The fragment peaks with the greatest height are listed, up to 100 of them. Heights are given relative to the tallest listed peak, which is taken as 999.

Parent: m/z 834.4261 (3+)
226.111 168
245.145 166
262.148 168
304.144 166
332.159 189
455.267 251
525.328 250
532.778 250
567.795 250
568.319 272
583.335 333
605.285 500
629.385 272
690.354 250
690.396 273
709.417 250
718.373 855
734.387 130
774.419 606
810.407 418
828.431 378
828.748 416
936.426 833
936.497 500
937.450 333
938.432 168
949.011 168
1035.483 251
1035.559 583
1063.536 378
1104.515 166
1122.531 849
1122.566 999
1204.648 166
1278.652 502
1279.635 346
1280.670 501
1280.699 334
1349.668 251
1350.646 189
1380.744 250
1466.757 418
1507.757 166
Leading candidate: TAQNPNLAALSAAGVSVW[+31.9898]LDDLSR, probability 40%; anything else, probability 60%
Peak assignments:
262.15,y2+
332.16,int. W[+31.9898]L
605.29,y5+
718.37,y6+
810.41,b8+
828.43,p-H2O+++
828.75,p-NH3+++
936.43,y7+
1035.48,y8+
1035.56,y20-NH3++
1063.54,b11-H2O+
1104.52,y9-H2O+
1122.53,y9+
1278.65,y11+
1279.64,y11+ 13C
1280.67,b14+
1349.67,y12+
1466.76,b16+
1507.76,y14+

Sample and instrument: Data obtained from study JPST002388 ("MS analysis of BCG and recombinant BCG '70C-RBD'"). Recorded for this sample: organism: Mycobacterium bovis BCG; medium: Sauton medium; extract: SDS-PAGE gel band, in-gel trypsin digest. The proteins had been digested by trypsin. Instrument | TripleTOF 5600.